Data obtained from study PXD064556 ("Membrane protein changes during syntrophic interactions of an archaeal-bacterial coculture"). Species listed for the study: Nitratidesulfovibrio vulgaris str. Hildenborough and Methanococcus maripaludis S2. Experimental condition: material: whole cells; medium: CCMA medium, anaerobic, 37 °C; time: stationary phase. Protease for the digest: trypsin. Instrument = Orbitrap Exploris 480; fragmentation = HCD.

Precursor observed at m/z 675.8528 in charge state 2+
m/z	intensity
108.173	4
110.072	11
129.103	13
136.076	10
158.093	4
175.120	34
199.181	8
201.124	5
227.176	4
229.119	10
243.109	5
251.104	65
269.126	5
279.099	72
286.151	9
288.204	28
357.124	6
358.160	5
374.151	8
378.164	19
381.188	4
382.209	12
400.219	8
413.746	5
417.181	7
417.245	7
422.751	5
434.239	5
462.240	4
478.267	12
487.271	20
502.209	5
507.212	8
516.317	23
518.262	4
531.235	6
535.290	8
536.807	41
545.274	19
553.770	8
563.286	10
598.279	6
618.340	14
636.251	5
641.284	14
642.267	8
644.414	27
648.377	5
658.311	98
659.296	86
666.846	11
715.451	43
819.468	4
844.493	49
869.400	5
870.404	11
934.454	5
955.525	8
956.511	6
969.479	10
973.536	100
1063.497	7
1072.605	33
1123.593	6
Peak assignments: 175.120: y1 +R | 288.204: y2 +L | 417.245: y3 +E | 516.317: y4 +V | 644.414: y5 +K | 715.451: y6 +A | 844.493: y7 +E | 422.751: y7^2 | 973.536: y8 +E | 487.271: y8^2 | 1072.605: y9 +V | 536.807: y9^2 | 618.340: y10^2 +Y | 279.099: b2 +DY | 378.164: b3 +V | 507.212: b4 +E | 636.251: b5 +E | 934.454: b8 +AKV | 1063.497: b9 +E | 158.093: y1-NH3 | 400.219: y3-NH3 | 413.746: y7-H2O^2 | 955.525: y8-H2O | 956.511: y8-NH3 | 478.267: y8-H2O^2 | 251.104: a2 | 666.846: p-H2O^2 | 201.124: VE-CO internal | 229.119: VE internal | 358.160: VEE internal | 136.076: Imm-Y
Call: DYVEEAKVELR (confidence 0.99)
Modifications: none | Formula: C59H95N15O21 | Precursor mass error: +6.2 ppm | Share of listed intensity explained: 62% | Backbone bonds with an ion: 10 of 10 | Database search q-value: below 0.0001 | Neutral mass: 1349.691 Da